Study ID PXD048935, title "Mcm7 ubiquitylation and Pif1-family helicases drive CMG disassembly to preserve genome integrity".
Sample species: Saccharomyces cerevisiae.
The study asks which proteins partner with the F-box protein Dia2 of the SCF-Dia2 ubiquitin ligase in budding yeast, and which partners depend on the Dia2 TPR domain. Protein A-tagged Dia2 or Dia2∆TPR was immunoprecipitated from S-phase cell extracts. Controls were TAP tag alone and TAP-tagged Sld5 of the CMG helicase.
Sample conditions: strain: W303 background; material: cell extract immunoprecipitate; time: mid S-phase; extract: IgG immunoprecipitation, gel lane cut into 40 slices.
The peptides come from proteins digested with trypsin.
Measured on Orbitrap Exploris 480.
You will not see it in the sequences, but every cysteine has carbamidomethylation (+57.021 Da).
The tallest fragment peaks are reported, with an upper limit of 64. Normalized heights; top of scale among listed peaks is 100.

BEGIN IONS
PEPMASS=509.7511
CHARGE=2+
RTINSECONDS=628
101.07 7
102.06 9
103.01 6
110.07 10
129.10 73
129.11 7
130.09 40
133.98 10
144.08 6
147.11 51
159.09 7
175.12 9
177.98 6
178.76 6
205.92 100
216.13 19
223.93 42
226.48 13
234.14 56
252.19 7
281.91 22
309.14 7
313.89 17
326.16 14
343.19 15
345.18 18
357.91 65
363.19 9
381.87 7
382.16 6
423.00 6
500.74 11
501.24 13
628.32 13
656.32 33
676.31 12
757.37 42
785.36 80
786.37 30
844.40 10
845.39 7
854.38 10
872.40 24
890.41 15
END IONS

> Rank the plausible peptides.
WRSPEESK
Confidence: fairly confident, 95%

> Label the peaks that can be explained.
mz,ion
102.06,immonium E
129.10,y1-18
129.11,immonium R
130.09,y1-17
147.11,y1
159.09,immonium W
216.13,y2-18
234.14,y2
326.16,b2-17
343.19,b2
345.18,y3-18
363.19,y3
500.74,precursor-18^2
501.24,precursor-17^2
628.32,a5
656.32,b5
676.31,y6
785.36,b6
844.40,a7
854.38,b7-18
872.40,b7

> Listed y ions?
y1, y2, y3 and y6.

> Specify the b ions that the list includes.
b2, b5, b6 and b7.